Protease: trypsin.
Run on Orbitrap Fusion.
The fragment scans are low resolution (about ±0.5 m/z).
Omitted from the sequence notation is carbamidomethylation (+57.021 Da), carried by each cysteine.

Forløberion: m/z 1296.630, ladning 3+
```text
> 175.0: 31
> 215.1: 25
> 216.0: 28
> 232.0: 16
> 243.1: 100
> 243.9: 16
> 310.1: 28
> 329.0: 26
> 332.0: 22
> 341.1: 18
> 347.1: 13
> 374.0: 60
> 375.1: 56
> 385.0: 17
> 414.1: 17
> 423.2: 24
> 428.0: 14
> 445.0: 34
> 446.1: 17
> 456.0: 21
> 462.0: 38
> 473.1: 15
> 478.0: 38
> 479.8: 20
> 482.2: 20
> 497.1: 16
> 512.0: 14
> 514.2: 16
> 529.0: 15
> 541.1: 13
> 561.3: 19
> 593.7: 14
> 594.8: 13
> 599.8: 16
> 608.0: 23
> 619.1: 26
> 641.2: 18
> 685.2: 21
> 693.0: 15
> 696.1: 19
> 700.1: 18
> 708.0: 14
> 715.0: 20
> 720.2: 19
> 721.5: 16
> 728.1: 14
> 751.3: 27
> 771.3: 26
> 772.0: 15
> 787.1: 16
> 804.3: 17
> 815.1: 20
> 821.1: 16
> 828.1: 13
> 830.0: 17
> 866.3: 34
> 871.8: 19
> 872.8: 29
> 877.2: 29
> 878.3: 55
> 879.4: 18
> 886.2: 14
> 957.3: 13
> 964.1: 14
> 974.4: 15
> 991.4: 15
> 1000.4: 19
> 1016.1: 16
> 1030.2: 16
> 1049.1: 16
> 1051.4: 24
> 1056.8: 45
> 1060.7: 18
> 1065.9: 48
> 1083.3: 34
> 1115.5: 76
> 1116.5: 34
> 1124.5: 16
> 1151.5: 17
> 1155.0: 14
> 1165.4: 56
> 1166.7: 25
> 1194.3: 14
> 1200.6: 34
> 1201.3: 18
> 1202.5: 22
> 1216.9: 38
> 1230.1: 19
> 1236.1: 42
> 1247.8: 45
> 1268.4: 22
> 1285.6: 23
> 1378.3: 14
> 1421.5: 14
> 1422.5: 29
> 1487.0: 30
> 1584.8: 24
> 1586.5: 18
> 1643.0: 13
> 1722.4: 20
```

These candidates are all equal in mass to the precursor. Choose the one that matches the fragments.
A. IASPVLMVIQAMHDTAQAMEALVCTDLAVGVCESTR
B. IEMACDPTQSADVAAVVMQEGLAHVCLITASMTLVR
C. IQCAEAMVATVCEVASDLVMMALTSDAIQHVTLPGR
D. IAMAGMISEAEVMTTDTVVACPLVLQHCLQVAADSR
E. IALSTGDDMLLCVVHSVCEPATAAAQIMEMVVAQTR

B, IEMACDPTQSADVAAVVMQEGLAHVCLITASMTLVR.

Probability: 98%
Ions assigned:
| m/z | ion |
|---|---|
| 175.0 | y1 |
| 215.1 | a2 |
| 243.1 | b2 |
| 310.1 | y5(2+) |
| 374.0 | b3 |
| 445.0 | b4 |
| 619.1 | y5 |
| 720.2 | b6 |
| 878.3 | y8 |
| 879.4 | y8 iso1 |
| 974.4 | y9-17 |
| 991.4 | y9 |
| 1000.4 | y18(2+) or b19-18(2+) |
| 1065.9 | y19(2+) |
| 1115.5 | y20(2+) |
| 1200.6 | y22(2+) |
| 1236.1 | y23(2+) |
| 1378.3 | y26(2+) |
| 1421.5 | y27(2+) |
| 1584.8 | y30(2+) |
| 1722.4 | y32(2+) |